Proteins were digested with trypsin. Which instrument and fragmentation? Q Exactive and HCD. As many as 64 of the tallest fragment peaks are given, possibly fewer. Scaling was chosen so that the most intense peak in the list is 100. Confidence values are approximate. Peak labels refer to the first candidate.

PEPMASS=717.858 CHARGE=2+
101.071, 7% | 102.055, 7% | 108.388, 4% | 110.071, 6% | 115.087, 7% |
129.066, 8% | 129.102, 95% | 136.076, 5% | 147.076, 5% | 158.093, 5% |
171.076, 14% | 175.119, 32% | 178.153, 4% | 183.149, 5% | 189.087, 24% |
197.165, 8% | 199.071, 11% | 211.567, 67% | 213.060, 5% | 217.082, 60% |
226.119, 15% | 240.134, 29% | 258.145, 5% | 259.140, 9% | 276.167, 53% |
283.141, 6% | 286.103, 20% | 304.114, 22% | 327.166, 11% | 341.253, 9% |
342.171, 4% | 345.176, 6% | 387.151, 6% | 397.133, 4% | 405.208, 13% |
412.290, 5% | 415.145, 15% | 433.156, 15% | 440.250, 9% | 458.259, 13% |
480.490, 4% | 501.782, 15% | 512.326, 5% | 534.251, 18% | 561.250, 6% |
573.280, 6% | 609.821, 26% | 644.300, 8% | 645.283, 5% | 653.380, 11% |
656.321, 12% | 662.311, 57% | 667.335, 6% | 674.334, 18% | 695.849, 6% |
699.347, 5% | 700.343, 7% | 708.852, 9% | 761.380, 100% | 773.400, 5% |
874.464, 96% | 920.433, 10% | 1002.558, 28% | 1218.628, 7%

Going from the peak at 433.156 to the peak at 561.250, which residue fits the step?
For a gap of 128.094, the match is lysine (K), with residue mass 128.095.

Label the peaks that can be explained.
175.119 (y1 +R) | 276.167 (y2 +T) | 405.208 (y3 +E) | 534.251 (y4 +E) | 662.311 (y5 +Q) | 761.380 (y6 +V) | 874.464 (y7 +L) | 1002.558 (y8 +K) | 501.782 (y8^2+) | 1218.628 (y10 +SE) | 609.821 (y10^2+) | 667.335 (y11^2+ +D) | 217.082 (b2 +TD) | 304.114 (b3 +S) | 433.156 (b4 +E) | 561.250 (b5 +K) | 674.334 (b6 +L) | 773.400 (b7 +V) | 158.093 (y1-NH3) | 259.140 (y2-NH3) | 644.300 (y5-H2O) | 645.283 (y5-NH3) | 199.071 (b2-H2O) | 286.103 (b3-H2O) | 415.145 (b4-H2O) | 656.321 (b6-H2O) | 189.087 (a2) | 708.852 (parent-H2O^2+) | 240.134 (int. EK-H2O) | 258.145 (int. EK) | 327.166 (int. SEK-H2O) | 341.253 (int. KLV) | 345.176 (int. SEK) | 387.151 (int. QEE) | 458.259 (int. SEKL) | 101.071 (immonium Q) | 102.055 (immonium E)

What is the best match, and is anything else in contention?
TDSEKLVQEETR
How sure: 99%

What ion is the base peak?
It is y6 at m/z 761.380: the last 6 residues (VQEETR), charge 1+.

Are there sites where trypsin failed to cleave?
The sequence shows 1: after K5.